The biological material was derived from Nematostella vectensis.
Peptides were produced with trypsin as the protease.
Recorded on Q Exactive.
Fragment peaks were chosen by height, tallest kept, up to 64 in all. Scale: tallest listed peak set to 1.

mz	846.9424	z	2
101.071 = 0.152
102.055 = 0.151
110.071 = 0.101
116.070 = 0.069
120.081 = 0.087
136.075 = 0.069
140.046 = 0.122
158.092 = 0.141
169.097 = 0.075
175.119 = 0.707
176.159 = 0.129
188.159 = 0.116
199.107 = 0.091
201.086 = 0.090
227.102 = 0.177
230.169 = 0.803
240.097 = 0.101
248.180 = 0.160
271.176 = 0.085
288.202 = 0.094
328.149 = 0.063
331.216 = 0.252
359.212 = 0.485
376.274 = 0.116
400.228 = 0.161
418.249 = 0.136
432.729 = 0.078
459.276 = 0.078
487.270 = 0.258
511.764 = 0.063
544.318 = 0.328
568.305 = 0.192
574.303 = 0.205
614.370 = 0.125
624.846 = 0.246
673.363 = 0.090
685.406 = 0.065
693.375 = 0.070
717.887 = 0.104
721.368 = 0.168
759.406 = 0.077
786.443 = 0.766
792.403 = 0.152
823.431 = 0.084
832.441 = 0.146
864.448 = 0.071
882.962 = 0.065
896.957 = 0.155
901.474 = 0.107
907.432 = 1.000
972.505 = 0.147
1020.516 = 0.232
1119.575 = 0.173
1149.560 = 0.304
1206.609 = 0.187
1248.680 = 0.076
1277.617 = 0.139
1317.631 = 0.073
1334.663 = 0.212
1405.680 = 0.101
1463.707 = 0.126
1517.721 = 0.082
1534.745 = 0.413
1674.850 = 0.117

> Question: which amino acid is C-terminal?
That is arginine (R).

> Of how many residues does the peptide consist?
The peptide has 12 residues.

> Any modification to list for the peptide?
Yes. Mods: a TMT 6/10/11-plex tag on the N-terminus.

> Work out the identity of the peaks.
ion	m/z
y(1)	175.119
y(2)	288.202
y(4)	544.318
y(5)	673.363
y(6)	786.443
y(7)	901.474
y(8)	972.505
y(9)	1119.575
y(10)	1206.609
y(11)	1334.663
b(1)	359.212
b(2)	487.270
b(3)	574.303
b(4)	721.368
b(5)	792.403
b(6)	907.432
b(7)	1020.516
b(8)	1149.560
b(9)	1277.617
b(10)	1405.680
y(1)-NH3	158.092
y(2)-NH3	271.176
y(11)-NH3	1317.631
a(1)	331.216
a(2)	459.276
a(4)	693.375
Q immonium	101.071
E immonium	102.055
F immonium	120.081
intact tag	230.169

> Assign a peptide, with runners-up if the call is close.
[TMT6plex]-EQSFADIEQQLR
Conf.: almost certain

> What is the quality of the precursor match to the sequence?
Referenced to the computed m/z of 846.9414, the error is +1.2 ppm.

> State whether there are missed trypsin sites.
Missed sites: 0.

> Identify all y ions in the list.
y1, y2, y4, y5, y6, y7, y8, y9, y10 and y11.